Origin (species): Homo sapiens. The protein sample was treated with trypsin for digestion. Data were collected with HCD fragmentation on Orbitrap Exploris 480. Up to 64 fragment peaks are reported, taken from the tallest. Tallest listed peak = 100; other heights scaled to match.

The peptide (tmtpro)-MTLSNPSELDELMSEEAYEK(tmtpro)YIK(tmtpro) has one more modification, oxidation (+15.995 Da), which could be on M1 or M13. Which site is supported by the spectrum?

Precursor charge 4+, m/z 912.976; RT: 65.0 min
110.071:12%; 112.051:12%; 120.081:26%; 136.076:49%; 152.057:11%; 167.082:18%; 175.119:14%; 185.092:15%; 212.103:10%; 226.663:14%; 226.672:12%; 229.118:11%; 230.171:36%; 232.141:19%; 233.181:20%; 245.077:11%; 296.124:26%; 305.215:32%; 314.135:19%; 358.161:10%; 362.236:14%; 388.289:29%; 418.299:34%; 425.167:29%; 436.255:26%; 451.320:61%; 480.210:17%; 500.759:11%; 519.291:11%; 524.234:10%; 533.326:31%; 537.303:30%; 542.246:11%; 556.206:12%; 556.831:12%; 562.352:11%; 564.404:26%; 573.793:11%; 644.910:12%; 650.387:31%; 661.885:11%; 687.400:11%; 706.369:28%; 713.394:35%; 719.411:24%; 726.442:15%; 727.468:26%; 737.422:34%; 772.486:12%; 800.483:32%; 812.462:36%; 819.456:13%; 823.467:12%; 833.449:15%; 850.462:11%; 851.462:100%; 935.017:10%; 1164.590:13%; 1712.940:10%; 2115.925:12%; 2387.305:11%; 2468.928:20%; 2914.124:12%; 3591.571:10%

ion(s): b3 at 650.387, b4 at 737.422 and b5 at 851.462 | fits: M13 | does not fit: M1. The answer is M13, corresponding to (tmtpro)-MTLSNPSELDELM(ox)SEEAYEK(tmtpro)YIK(tmtpro).

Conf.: 99%
Interpreted peaks:
- 451.32: y1
- 564.40: y2
- 727.47: y3
- 644.91: y5(2+)
- 726.44: y6(2+)
- 436.26: b1
- 537.30: b2
- 650.39: b3
- 737.42: b4
- 851.46: b5
- 1164.59: b8
- 519.29: b2-H2O
- 719.41: b4-H2O
- 833.45: b5-H2O
- 823.47: a5
- 296.12: internal-PSE-H2O
- 314.14: internal-PSE
- 358.16: internal-ELD
- 542.25: internal-PSELD
- 136.08: imm(Y)
- 305.22: intact tag